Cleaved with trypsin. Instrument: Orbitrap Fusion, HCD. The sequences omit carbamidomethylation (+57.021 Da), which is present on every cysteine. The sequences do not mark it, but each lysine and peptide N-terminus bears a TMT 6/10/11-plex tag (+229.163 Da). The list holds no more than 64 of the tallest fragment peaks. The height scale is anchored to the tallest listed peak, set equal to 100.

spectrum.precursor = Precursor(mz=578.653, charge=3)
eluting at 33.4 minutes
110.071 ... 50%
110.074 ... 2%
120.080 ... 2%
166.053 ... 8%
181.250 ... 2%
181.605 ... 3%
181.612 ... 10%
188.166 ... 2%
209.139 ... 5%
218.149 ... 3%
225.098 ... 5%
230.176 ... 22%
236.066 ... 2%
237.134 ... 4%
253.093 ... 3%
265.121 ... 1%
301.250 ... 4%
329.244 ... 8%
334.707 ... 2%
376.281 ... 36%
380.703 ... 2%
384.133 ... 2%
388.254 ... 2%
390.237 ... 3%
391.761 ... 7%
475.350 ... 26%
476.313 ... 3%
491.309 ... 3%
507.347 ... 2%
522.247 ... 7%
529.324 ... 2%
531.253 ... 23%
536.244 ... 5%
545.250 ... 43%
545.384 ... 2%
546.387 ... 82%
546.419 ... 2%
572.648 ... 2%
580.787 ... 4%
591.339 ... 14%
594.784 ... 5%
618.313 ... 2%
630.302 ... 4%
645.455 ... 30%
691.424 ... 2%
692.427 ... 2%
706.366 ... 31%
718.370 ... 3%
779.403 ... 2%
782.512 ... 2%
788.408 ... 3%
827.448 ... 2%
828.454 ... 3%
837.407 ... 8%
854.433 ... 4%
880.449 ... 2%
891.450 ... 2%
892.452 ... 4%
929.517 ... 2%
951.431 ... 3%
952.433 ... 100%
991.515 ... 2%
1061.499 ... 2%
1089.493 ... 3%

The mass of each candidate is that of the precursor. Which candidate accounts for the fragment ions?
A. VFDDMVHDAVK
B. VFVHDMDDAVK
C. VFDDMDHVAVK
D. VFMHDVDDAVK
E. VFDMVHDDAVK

The answer is C, VFDDMDHVAVK. How many b and y ions match? 10 for A, 8 for B, 16 for C, 7 for D and 8 for E.

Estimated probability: 99%
Matched peaks: 376.28 -> y1, 475.35 -> y2, 546.39 -> y3, 645.46 -> y4, 782.51 -> y5, 391.76 -> y5^2+, 329.24 -> b1, 476.31 -> b2, 591.34 -> b3, 706.37 -> b4, 837.41 -> b5, 952.43 -> b6, 1089.49 -> b7, 545.25 -> b7^2+, 594.78 -> b8^2+, 630.30 -> b9^2+, 536.24 -> b7-H2O^2+, 301.25 -> a1, 1061.50 -> a7, 572.65 -> parent-H2O^3+, 209.14 -> int. HV-CO, 225.10 -> int. DH-CO, 237.13 -> int. HV, 253.09 -> int. DH, 110.07 -> Imm-H, 120.08 -> Imm-F